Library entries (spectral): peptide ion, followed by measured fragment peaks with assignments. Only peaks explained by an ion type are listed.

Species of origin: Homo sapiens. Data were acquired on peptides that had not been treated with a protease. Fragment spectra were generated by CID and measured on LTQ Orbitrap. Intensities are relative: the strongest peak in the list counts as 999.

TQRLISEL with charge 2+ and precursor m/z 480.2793
{612.382, 999} <b(5)>
{414.732, 668} <b(7) 2+>
{828.458, 492} <b(7)>
{699.415, 407} <b(6)>
{471.275, 373} <p-H2O 2+>
{348.176, 327} <y(3)>
{405.727, 282} <b(7)-H2O 2+>
{730.447, 269} <y(6)>
{243.134, 183} <y(2)-H2O>
{330.165, 101} <y(3)-H2O>
{499.299, 97} <b(4)>
Reliability: 95%

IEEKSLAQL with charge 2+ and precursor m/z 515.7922
{788.449, 999} <y(7)>
{450.245, 921} <b(8) 2+>
{243.133, 574} <b(2)>
{771.424, 557} <b(7)>
{507.279, 510} <p-NH3 2+>
{215.138, 505} <a(2)>
{700.386, 334} <b(6)>
{899.480, 315} <b(8)>
{506.788, 291} <p-H2O 2+>
{441.730, 168} <b(8)-NH3 2+>
{659.408, 158} <y(6)>
{917.490, 134} <y(8)>
{242.149, 133} <y(2)-H2O>
{441.240, 132} <b(8)-H2O 2+>
{331.196, 119} <y(3)>
{260.160, 108} <y(2)>
{372.176, 80} <b(3)>
{531.310, 79} <y(5)>
{500.272, 65} <b(4)>
Reliability: 99%

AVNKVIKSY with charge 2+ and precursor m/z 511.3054
{625.403, 999} <b(6)>
{426.252, 828} <y(7) 2+>
{753.498, 755} <b(7)>
{502.301, 711} <p-H2O 2+>
{609.360, 613} <y(5)>
{420.769, 591} <b(8) 2+>
{851.498, 587} <y(7)>
{269.113, 586} <y(2)>
{397.208, 391} <y(3)>
{502.796, 377} <p-NH3 2+>
{251.102, 282} <y(2)-H2O>
{494.309, 275} <b(5)-H2O>
{737.456, 258} <y(6)>
{182.081, 212} <y(1)>
{413.251, 196} <b(4)>
{243.145, 175} <internal NK>
{417.739, 140} <y(7)-NH3 2+>
{475.785, 133} <y(8) 2+>
{242.186, 113} <internal IK>
{417.247, 110} <y(7)-H2O 2+>
{455.297, 102} <internal NKVI>
{411.764, 101} <b(8)-H2O 2+>
{285.155, 95} <b(3)>
{492.280, 92} <y(4)-H2O>
{834.478, 88} <y(7)-NH3>
{597.409, 82} <a(6)>
{171.112, 79} <b(2)>
Reliability: 99%